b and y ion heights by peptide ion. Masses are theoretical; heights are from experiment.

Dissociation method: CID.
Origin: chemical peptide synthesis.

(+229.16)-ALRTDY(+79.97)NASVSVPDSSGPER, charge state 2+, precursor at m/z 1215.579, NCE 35
401.214	5	y3
458.236	5	y4
545.268	3	y5
570.393	6	b3
632.300	100	y6
671.440	5	b4
747.327	2	y7
786.467	65	b5
844.380	88	y8
930.886	1	y17(2+)
943.448	11	y9
1008.937	3	y18(2+)
1029.497	6	b6
1030.480	33	y10
1064.001	2	b18(2+)
1065.479	4	y19(2+)
1128.523	5	b19(2+)
1129.548	10	y11
1143.540	5	b7
1287.618	5	y13
1301.609	1	b9
1400.677	10	b10
1401.661	7	y14
1487.709	3	b11
1586.778	25	b12
1644.690	32	y15
1759.717	2	y16
1798.857	54	b14
1860.765	3	y17

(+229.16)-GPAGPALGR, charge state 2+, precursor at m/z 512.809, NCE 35
175.119	22	y1
232.140	7	y2
285.672	2	y6(2+)
287.192	56	b1
345.224	6	y3
369.716	4	y8(2+)
384.244	5	b2
416.262	4	y4
455.282	50	b3
570.336	22	y6
609.356	2	b5
641.373	6	y7
680.393	100	b6
738.426	84	y8
793.477	62	b7
850.498	53	b8

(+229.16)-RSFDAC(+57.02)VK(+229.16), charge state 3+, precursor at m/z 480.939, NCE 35
193.639	2	b1(2+)
237.155	3	b2(2+)
310.690	3	b3(2+)
318.191	2	y3(2+)
368.203	100	b4(2+)
376.276	33	y1
386.271	1	b1
403.722	7	b5(2+)
473.303	1	b2
483.737	2	b6(2+)
533.271	4	b7(2+)
620.372	2	b3
635.375	10	y3
706.412	43	y4
735.399	4	b4
806.436	1	b5
968.507	1	y6

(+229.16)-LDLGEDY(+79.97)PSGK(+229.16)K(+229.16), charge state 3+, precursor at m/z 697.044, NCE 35
343.254	10	b1
367.270	6	y2(2+)
376.276	24	y1
395.781	16	y3(2+)
439.297	6	y4(2+)
458.281	65	b2
487.824	30	y5(2+)
571.365	16	b3
609.338	86	y6(2+)
628.387	9	b4
666.852	17	y7(2+)
731.373	2	y8(2+)
733.534	3	y2
757.429	16	b5
759.884	20	y9(2+)
790.555	5	y3
816.426	81	y10(2+)
857.429	20	b11(2+)
872.456	100	b6
873.939	52	y11(2+)
877.587	3	y4
974.640	8	y5
1115.486	11	b7
1217.670	2	y6

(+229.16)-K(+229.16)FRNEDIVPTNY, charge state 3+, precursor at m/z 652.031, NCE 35
296.124	3	y2
494.225	18	y4
567.345	1	b5(2+)
587.428	8	b1
593.293	10	y5
624.859	10	b6(2+)
681.401	11	b7(2+)
730.935	100	b8(2+)
821.404	4	y7
829.985	14	b10(2+)
887.007	17	b11(2+)

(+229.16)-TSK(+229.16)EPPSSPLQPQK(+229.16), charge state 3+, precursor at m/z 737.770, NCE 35
301.197	4	y3(2+)
331.218	2	b1
376.276	12	y1
388.258	5	b3(2+)
452.779	37	b4(2+)
470.295	3	y6(2+)
501.305	6	b5(2+)
504.334	5	y2
513.811	2	y7(2+)
549.832	2	b6(2+)
593.348	10	b7(2+)
601.387	89	y3
636.864	28	b8(2+)
654.380	17	y10(2+)
685.390	4	b9(2+)
718.901	4	y11(2+)
729.446	8	y4
741.932	8	b10(2+)
775.508	3	b3
805.961	100	b11(2+)
842.530	3	y5
854.488	1	b12(2+)
897.530	1	y12(2+)
904.550	22	b4
918.517	4	b13(2+)
939.582	14	y6
941.046	8	y13(2+)
1026.615	7	y7
1113.646	3	y8
1185.688	3	b7
1210.699	2	y9
1272.720	8	b8
1307.752	13	y10
1482.857	2	b10
1610.915	2	b11

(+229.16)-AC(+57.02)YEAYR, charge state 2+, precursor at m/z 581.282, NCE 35
175.119	11	y1
301.207	9	b1
338.182	4	y2
409.219	63	y3
461.238	16	b2
538.262	5	y4
624.301	15	b3
701.325	8	y5
753.344	100	b4
824.381	77	b5
861.356	20	y6
987.444	32	b6

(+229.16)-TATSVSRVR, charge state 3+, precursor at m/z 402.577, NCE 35
175.119	92	y1
215.648	5	y3(2+)
259.164	8	y4(2+)
274.187	18	y2
308.698	5	y5(2+)
331.218	24	b1
352.214	18	y6(2+)
430.288	8	y3
438.257	16	y8(2+)
466.772	100	b7(2+)
503.303	34	b3
516.306	68	b8(2+)
517.320	39	y4
590.335	58	b4
616.389	3	y5
689.403	11	b5
703.421	3	y6

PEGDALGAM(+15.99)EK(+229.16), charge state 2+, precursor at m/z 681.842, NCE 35
227.103	6	b2
284.124	8	b3
376.276	19	y1
399.151	36	b4
447.252	3	y6(2+)
470.188	10	b5
482.770	2	y7(2+)
505.318	19	y2
540.284	1	y8(2+)
568.795	2	y9(2+)
583.272	30	b6
633.316	6	y10(2+)
640.294	10	b7
652.354	39	y3
711.331	7	b8
723.391	18	y4
780.412	100	y5
858.366	5	b9
893.496	29	y6
964.534	21	y7
987.409	5	b10
1079.560	2	y8
1136.582	8	y9

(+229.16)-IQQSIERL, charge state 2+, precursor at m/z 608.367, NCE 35
288.203	37	y2
309.184	1	y5(2+)
343.254	49	b1
373.214	1	y6(2+)
417.246	11	y3
437.243	2	y7(2+)
471.313	35	b2
530.330	14	y4
542.819	81	b7(2+)
617.362	16	y5
686.403	47	b4
745.420	17	y6
799.488	57	b5
873.479	77	y7
928.530	100	b6

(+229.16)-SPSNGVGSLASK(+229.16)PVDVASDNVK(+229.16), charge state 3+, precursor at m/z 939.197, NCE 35
317.202	14	b1
376.276	20	y1
431.745	1	y6(2+)
475.344	10	y2
501.287	2	b3
588.327	4	y9(2+)
589.387	59	y3
615.330	5	b4
636.854	2	y10(2+)
672.351	8	b5
704.414	8	y4
771.420	21	b6
772.446	100	b12(2+)
791.446	21	y5
815.482	11	y11(2+)
820.972	4	b13(2+)
828.441	8	b7
858.998	27	y12(2+)
862.483	27	y6
870.506	17	b14(2+)
894.517	13	y13(2+)
915.473	6	b8
928.020	96	b15(2+)
951.059	8	y14(2+)
961.552	83	y7
977.554	24	b16(2+)
994.575	5	y15(2+)
1013.073	19	b17(2+)
1023.086	24	y16(2+)
1028.557	14	b9
1056.589	6	b18(2+)
1072.620	5	y17(2+)
1076.578	19	y8
1099.594	16	b10
1101.131	9	y18(2+)
1114.102	77	b19(2+)
1158.152	3	y19(2+)
1171.124	24	b20(2+)
1175.647	2	y9
1186.627	7	b11
1201.668	4	y20(2+)
1220.658	18	b21(2+)
1250.195	65	y21(2+)
1272.700	74	y10
1543.884	4	b12
1629.958	2	y11
1716.990	3	y12
1788.027	2	y13

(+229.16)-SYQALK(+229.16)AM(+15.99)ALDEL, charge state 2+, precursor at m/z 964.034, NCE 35
317.202	1	b1
480.266	2	b2
560.293	1	y5
575.355	15	b6(2+)
608.324	9	b3
610.874	17	b7(2+)
679.361	10	b4
684.391	15	b8(2+)
707.328	1	y6
719.910	16	b9(2+)
724.405	1	y11(2+)
776.452	24	b10(2+)
778.365	3	y7
792.445	11	b5
833.966	100	b11(2+)
898.487	60	b12(2+)
1135.623	8	y8
1149.703	11	b6
1220.740	7	b7
1248.707	6	y9
1319.744	6	y10
1367.776	2	b8
1447.803	2	y11
1610.866	1	y12

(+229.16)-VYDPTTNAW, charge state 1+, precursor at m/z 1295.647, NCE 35
492.302	7	b2
607.329	100	b3
689.325	7	y6
704.382	1	b4
804.352	1	y7
805.429	6	b5
906.477	8	b6
967.416	3	y8
1020.520	26	b7
1091.557	48	b8